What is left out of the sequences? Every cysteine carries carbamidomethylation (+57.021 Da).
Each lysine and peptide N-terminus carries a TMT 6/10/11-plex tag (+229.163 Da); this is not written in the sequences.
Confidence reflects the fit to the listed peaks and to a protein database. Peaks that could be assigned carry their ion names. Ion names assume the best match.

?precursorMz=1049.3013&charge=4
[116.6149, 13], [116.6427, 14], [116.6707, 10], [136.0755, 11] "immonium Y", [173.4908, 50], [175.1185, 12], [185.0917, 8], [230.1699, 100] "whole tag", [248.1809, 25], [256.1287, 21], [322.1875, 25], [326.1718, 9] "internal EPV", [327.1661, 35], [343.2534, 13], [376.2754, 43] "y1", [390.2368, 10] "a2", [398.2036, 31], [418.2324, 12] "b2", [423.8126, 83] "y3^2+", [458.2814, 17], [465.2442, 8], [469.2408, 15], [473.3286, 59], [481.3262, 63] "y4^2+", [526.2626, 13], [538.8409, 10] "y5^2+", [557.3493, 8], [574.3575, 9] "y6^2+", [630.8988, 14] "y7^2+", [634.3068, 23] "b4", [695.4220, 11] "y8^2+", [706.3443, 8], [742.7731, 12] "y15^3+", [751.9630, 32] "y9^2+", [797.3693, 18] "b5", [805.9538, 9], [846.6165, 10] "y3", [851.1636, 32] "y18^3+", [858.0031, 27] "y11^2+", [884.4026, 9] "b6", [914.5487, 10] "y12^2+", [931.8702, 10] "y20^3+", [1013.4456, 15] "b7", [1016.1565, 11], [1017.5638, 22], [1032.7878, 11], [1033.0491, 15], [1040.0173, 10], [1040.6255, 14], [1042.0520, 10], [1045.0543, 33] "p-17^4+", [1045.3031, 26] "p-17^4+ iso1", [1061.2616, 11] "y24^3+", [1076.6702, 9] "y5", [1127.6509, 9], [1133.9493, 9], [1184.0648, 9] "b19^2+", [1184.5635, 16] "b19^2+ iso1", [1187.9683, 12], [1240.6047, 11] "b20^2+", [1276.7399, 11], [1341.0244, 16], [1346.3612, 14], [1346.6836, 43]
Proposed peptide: GMSEYSESTAEIEPVERLEIPDLELADDLKK, 0.99
Modified residues: only the fixed ones
Molecular formula: C175[13C]12H304N39[15N]3O63S
Precursor error: -3.5 ppm
Bond coverage: 18 of 30
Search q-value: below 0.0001
Observed mass: 4193.176 Da

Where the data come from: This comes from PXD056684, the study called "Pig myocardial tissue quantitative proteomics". The origin of the sample is Sus scrofa domesticus. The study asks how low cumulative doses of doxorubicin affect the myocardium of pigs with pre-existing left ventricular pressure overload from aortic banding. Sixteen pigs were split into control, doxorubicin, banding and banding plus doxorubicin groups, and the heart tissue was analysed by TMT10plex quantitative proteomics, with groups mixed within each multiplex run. Enzymatic digestion was performed using trypsin. For these measurements the instrument was Orbitrap Fusion and fragmentation was done by HCD.